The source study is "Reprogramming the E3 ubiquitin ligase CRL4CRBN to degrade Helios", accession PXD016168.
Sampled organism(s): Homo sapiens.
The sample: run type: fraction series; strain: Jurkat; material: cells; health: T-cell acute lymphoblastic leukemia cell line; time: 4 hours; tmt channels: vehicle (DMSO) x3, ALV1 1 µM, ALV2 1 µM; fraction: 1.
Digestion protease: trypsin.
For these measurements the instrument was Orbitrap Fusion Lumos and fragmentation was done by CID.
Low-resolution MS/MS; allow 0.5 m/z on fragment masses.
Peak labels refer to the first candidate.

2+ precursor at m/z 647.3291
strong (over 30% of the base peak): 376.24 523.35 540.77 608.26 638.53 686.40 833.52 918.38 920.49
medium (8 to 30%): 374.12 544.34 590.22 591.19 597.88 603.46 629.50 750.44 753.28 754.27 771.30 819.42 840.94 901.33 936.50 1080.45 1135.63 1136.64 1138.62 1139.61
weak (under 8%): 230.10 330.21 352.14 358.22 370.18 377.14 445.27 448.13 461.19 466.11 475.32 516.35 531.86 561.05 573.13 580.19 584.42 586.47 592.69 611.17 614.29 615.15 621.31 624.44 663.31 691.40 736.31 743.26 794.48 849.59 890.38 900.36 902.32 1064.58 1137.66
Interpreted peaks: y1 = 376.24, y2 = 523.35, y3 = 686.40, y4 = 833.52, y5 = 920.49, y6 = 1080.45, y6++ = 540.77, y7++ = 597.88, b3 = 374.12, b4 = 461.19, b5 = 608.26, b6 = 771.30, b7 = 918.38, y1-H2O = 358.22, b5-H2O = 590.22, b6-H2O = 753.28, b6-NH3 = 754.27, b7-H2O = 900.36, b7-NH3 = 901.33, a7 = 890.38, precursor-H2O++ = 638.53, y1 13C = 377.14, b7-NH3 13C = 902.32
Likeliest peptide: VNC[Carbamidomethyl]SFYFK[TMT6plex] (confidence 99%)
Modified residues: carbamidomethylation on C3 and a TMT 6/10/11-plex tag on K8 | Chemical formula: C58[13C]4H89N12[15N]O15S | Mass error: +0.8 ppm | Precursor neutral mass: 1292.644 Da | Residues the ladder does not order: none